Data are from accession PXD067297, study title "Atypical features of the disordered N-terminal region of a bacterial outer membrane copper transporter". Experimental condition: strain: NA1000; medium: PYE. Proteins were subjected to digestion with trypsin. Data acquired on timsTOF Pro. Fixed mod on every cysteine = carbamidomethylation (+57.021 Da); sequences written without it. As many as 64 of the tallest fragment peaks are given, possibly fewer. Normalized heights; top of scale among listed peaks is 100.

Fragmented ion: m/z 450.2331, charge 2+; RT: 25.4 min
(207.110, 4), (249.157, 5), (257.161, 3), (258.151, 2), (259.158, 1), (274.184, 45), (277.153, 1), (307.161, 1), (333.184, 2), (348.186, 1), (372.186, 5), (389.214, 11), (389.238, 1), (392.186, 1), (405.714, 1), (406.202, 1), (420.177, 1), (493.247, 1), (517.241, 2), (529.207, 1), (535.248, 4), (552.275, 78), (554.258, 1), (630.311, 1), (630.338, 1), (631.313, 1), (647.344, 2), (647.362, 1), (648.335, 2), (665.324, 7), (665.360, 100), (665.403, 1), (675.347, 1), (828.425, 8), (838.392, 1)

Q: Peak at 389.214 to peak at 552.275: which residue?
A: Gap: 163.061 | Match: tyrosine (Y) | Residue mass: 163.063

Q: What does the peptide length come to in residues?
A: The peptide has 7 residues.

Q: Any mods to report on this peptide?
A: No, nothing to report.

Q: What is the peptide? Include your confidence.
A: AYIYDVR
Estimated probability: 99%

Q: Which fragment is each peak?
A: 274.184 y2; 389.214 y3; 552.275 y4; 665.360 y5; 333.184 y5 2+; 828.425 y6; 348.186 b3; 257.161 y2-NH3; 372.186 y3-NH3; 535.248 y4-NH3; 647.344 y5-H2O; 648.335 y5-NH3; 405.714 y6-H2O 2+; 406.202 y6-NH3 2+; 493.247 b4-H2O; 207.110 a2; 249.157 int YI-CO; 277.153 int YI